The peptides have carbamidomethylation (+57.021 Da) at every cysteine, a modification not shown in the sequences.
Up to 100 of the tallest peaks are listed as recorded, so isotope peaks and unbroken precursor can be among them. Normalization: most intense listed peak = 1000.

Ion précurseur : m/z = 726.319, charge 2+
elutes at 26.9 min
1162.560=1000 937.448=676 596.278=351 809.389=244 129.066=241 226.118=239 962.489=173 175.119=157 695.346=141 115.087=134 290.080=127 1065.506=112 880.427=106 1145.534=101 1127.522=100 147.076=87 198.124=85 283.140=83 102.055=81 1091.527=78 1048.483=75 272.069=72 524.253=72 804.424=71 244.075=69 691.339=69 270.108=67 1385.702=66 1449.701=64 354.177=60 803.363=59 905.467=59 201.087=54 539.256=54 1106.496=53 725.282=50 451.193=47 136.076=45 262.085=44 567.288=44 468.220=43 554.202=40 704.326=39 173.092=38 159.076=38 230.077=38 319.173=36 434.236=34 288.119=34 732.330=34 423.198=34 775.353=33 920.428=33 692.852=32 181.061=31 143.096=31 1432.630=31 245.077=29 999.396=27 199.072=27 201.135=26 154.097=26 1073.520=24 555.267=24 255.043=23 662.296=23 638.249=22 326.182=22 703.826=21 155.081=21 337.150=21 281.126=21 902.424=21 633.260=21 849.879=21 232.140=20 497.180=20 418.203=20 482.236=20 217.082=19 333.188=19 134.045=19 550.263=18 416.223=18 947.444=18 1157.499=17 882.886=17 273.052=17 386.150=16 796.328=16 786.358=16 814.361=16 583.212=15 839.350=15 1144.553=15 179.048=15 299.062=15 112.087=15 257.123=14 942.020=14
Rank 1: ECPQGANVGGYGSR [high, 99%]
Explained intensity: 64%
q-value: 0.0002
Protein: CCHC-type domain-containing protein (LOC112278658, A0A2K1L9T6)
Protein positions: 252-265
Precursor neutral mass: 1450.623 Da
Labelled peaks:
| m/z | ion |
|---|---|
| 102.055 | a1 |
| 112.087 | imm. R-NH3 |
| 129.066 | GA internal |
| 136.076 | imm. Y |
| 175.119 | y1 |
| 198.124 | PQ-CO internal |
| 226.118 | PQ internal |
| 257.123 | QGA internal |
| 262.085 | a2 |
| 272.069 | b2-H2O |
| 283.140 | PQG internal |
| 290.080 | b2 |
| 319.173 | y3 |
| 354.177 | PQGA internal |
| 386.150 | CPQ internal |
| 468.220 | PQGAN internal |
| 482.236 | y4 |
| 497.180 | b4-H2O |
| 524.253 | y11-H2O^2 |
| 539.256 | y5 |
| 554.202 | b5-H2O |
| 567.288 | PQGANV internal |
| 596.278 | y6 |
| 695.346 | y7 |
| 809.389 | y8 |
| 880.427 | y9 |
| 920.428 | y10-NH3 |
| 937.448 | y10 |
| 1048.483 | y11-NH3 |
| 1065.506 | y11 |
| 1144.553 | y12-H2O |
| 1145.534 | y12-NH3 |
| 1162.560 | y12 |

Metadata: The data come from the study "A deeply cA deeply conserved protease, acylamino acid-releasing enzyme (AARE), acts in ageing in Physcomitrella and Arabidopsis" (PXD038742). The study examines the role of acylamino acid-releasing enzymes (AARE), proteases acting on oxidized proteins, in plant ageing in the moss Physcomitrella and in Arabidopsis. Proteomics here covers immunoprecipitations of Citrine-tagged PpAARE isoforms from Physcomitrella protonema to identify the tagged protein and its interaction partners, including other AARE isoforms. Protein digestion was performed with trypsin. These spectra were measured on Q Exactive.